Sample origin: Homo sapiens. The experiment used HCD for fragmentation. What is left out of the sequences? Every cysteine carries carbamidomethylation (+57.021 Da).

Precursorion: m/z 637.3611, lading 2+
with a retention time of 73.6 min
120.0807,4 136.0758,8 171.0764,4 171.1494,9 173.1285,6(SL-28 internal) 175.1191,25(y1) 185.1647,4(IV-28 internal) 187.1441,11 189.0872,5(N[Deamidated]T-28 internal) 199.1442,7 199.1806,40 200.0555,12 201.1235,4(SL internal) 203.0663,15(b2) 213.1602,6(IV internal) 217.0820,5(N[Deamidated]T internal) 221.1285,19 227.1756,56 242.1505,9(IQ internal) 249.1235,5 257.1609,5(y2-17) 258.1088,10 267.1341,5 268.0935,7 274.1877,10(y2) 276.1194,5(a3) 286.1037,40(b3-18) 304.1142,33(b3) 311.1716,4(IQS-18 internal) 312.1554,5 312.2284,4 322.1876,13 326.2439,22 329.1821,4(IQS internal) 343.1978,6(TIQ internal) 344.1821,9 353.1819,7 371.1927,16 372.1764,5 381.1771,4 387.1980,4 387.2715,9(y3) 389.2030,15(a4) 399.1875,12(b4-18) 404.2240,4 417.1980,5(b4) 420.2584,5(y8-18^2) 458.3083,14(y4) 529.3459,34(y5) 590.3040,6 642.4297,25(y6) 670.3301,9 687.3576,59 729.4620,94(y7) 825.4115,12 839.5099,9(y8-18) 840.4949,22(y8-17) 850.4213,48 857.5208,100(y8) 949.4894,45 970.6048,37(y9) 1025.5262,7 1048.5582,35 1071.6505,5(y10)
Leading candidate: SN[Deamidated]TIQSLAAIVR - confident, 99%
Modifications: deamidation on N2; Formula: C54H96N16O19; Calculated mass: 1272.7038 Da; Error: +3.0 ppm; Source protein: Guanine nucleotide-binding protein G(o) subunit alpha (GNAO1, P09471); Protein positions: 75-86; Order taken from the database: S1-N2